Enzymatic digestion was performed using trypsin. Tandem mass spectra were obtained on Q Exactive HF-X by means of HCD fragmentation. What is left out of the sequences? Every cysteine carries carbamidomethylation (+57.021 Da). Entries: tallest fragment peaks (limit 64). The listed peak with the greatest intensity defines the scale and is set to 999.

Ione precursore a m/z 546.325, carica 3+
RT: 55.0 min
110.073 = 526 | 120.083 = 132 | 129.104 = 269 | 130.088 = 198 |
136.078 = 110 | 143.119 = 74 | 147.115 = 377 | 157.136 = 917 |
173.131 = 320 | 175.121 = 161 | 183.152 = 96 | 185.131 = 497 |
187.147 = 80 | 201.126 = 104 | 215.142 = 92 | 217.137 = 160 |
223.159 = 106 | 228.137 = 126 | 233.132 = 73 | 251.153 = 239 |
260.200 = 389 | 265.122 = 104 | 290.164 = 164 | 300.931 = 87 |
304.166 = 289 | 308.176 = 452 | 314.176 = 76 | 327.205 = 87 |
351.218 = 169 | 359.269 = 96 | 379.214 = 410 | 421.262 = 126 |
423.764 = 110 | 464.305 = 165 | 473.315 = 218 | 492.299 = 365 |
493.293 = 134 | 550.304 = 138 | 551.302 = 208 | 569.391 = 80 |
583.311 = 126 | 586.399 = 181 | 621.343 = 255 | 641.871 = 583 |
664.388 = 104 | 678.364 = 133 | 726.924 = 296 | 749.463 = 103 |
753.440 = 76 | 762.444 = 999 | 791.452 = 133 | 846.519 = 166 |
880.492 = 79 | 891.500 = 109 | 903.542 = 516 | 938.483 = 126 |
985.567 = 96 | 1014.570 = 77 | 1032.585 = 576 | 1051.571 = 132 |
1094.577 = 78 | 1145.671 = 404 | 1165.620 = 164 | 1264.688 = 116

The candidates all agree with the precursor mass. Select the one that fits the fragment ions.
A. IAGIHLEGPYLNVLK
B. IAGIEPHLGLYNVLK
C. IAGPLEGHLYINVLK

The answer is A, IAGIHLEGPYLNVLK.

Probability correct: 0.99
Explained peaks:
- 147.115: y1+
- 260.200: y2+
- 359.269: y3+
- 473.315: y4+
- 586.399: y5+
- 749.463: y6+
- 846.519: y7+
- 423.764: y7++
- 903.542: y8+
- 1032.585: y9+
- 1145.671: y10+
- 641.871: y11++
- 726.924: y13++
- 762.444: y14++
- 185.131: b2+
- 492.299: b5+
- 791.452: b8+
- 1051.571: b10+
- 129.104: y1-H2O+
- 130.088: y1-NH3+
- 1014.570: y9-H2O+
- 753.440: y14-H2O++
- 157.136: a2+
- 464.305: a5+
- 223.159: IH-CO internal
- 228.137: LN internal
- 251.153: IH internal
- 308.176: GIH internal
- 327.205: LNV internal
- 379.214: AGIH internal
- 421.262: GIHL internal
- 110.073: H immonium
- 136.078: Y immonium